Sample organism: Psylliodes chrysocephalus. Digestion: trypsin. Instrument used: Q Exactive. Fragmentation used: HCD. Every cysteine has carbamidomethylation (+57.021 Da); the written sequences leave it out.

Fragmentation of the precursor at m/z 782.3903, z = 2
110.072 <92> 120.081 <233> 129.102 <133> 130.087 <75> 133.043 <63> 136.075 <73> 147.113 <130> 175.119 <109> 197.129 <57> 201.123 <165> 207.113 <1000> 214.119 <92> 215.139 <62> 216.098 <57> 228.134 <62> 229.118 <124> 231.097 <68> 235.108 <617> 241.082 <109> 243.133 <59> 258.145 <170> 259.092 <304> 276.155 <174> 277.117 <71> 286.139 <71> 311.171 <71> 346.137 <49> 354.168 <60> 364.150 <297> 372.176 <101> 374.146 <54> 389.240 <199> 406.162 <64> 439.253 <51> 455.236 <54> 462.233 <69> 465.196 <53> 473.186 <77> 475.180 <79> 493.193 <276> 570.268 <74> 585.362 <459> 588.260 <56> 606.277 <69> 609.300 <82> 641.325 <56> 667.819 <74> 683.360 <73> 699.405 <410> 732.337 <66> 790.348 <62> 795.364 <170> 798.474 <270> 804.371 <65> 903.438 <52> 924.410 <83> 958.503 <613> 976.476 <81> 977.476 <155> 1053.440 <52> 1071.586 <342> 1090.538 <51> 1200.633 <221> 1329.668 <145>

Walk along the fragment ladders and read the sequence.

In neutral form, the 2+ precursor at m/z 782.3903 has a mass of 1562.766 Da.

y series (read from the C-terminus; start 19.018, water plus a proton):
y1 147.113: +128.095 = K
y2 276.155: +129.042 = E
y3 389.240: +113.085 = L/I
y5 585.362: +196.122 = a mass that would fit P + V
y6 699.405: +114.043 = N
y7 798.474: +99.069 = V
y8 958.503: +160.029 = C(+57.02)
y9 1071.586: +113.083 = L/I
y10 1200.633: +129.047 = E
y11 1329.668: +129.035 = E
Spacing between the final y ion and MH+: 234.11 = a mass that would fit A + Y, or F + S, or H + P

The b series is read from the N-terminus and starts from a proton (1.007):
b2 235.108: +234.101 = a mass that would fit A + Y, or F + S, or H + P
b3 364.150: +129.042 = E
b4 493.193: +129.043 = E
b5 606.277: +113.084 = L/I

The steps fix <gap 234.101>EELCVN<gap 196.122>LEK, where a mass stands for residues that they leave open. Any L could be I.

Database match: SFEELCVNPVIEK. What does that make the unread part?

234.101: SF, 234.100 by calculation
196.122: PV, 196.121 by calculation
Total: 1562.765 Da calculated, 1562.766 Da from the precursor.

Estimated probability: 99%
Peak assignments:
mz,ion
207.11,a2
235.11,b2
958.50,y8
585.36,y5
699.41,y6
1071.59,y9
259.09,EE internal
364.15,b3
493.19,b4
798.47,y7
120.08,Imm-F
1200.63,y10
389.24,y3
276.16,y2
258.15,y2-18
1329.67,y11
129.10,y1-18
147.11,y1
241.08,EE-18 internal
372.18,EEL internal
214.12,VN internal
475.18,b4-18
130.09,y1-17
277.12,FE internal
311.17,VNP internal
606.28,b5
231.10,EE-28 internal
406.16,FEE internal
133.04,Imm-C(cam)
215.14,EL-28 internal
354.17,EEL-18 internal
243.13,EL internal
197.13,PV internal
374.15,CVN internal
465.20,a4
439.25,PVIE internal
346.14,b3-18